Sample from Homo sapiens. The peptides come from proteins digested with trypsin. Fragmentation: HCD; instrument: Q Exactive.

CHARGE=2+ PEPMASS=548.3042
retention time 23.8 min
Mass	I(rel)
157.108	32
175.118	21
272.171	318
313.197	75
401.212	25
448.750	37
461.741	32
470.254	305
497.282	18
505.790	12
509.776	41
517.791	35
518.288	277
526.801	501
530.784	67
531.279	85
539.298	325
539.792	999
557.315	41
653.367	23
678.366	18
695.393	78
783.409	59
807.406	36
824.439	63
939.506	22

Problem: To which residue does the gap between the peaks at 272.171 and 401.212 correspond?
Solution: Subtraction gives 129.041, which matches the residue mass of glutamate (E) (129.043).

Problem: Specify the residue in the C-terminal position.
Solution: R = arginine.

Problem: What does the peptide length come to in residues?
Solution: The peptide is 8 residues long.

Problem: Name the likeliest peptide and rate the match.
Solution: (carb)-LRPEREPR
Match probability: 90%

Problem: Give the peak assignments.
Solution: 539.792 = precursor-NH3²⁺, 539.298 = b4, 272.171 = y2, 470.254 = y7²⁺, 695.393 = b5, 313.197 = b2, 824.439 = b6, 783.409 = y6, 557.315 = y4, 807.406 = b6-NH3, 157.108 = y1-H2O, 461.741 = y7-NH3²⁺, 401.212 = y3, 939.506 = y7, 175.118 = y1, 678.366 = b5-NH3